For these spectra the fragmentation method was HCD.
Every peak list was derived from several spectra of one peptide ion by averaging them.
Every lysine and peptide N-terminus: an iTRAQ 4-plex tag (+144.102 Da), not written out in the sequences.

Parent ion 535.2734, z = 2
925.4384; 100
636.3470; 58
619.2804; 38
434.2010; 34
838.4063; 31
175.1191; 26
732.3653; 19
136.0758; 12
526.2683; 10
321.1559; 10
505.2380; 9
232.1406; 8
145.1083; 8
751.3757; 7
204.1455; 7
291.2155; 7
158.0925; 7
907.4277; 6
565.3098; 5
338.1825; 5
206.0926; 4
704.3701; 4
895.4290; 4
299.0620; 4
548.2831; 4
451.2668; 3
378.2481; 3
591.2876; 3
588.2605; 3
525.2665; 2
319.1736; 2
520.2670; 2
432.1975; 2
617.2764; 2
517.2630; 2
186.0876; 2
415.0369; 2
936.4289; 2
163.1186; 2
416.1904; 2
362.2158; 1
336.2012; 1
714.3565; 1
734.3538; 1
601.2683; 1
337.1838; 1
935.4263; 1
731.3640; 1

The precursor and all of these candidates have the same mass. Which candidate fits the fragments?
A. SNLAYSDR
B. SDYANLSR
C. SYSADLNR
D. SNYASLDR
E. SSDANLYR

(E)

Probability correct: 99%
Identified fragments: 136.0758 immonium Y | 145.1083 whole tag | 158.0925 y1-NH3 | 175.1191 y1 | 186.0876 internal AN | 204.1455 a1 | 232.1406 b1 | 319.1736 b2 | 321.1559 y2-NH3 | 338.1825 y2 | 416.1904 b3-H2O | 434.2010 b3 | 451.2668 y3 | 505.2380 b4 | 526.2683 precursor-H2O^2 | 548.2831 y4-NH3 | 565.3098 y4 | 591.2876 a5 | 601.2683 b5-H2O | 619.2804 b5 | 636.3470 y5 | 704.3701 a6 | 714.3565 b6-H2O | 732.3653 b6 | 734.3538 y6-NH3 | 751.3757 y6 | 838.4063 y7 | 895.4290 b7